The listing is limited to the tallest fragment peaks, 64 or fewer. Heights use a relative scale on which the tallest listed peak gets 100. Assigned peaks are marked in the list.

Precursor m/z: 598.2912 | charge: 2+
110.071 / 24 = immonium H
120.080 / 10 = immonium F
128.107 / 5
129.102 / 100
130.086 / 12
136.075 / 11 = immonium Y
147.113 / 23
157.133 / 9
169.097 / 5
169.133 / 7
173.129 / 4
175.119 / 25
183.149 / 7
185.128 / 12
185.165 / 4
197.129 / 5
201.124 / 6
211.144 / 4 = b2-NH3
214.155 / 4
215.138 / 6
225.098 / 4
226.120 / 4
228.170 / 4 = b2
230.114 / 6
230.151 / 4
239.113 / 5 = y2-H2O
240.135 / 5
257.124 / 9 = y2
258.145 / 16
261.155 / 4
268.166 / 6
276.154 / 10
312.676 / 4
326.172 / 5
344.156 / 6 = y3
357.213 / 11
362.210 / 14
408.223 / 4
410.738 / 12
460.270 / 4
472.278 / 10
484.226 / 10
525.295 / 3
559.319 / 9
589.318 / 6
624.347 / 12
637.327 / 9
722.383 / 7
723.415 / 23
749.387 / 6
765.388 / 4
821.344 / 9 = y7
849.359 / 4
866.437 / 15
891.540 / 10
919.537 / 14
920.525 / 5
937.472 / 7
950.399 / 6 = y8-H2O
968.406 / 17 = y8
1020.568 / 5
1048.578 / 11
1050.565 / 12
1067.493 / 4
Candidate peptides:
#1 KVFGEYQSHT, probable, 85%
#2 something else, outside chance, 15%
Molecular formula: C54H78N14O17 | Calculated monoisotopic mass: 1194.5669 Da | Mass error: +0.8 ppm | Share of listed intensity explained: 16% | Backbone bonds with an ion: 4 of 9 | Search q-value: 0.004 | Residues the ladder does not order: K1-V2, G4-Q7, H9-T10

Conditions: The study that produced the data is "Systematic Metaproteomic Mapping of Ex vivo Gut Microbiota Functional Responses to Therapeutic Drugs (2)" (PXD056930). Conditions of this sample: organism: human gut metagenome; material: feces (ex vivo cultured gut microbiota). Digested with trypsin. Instrument and fragmentation method: Orbitrap Exploris 480, HCD.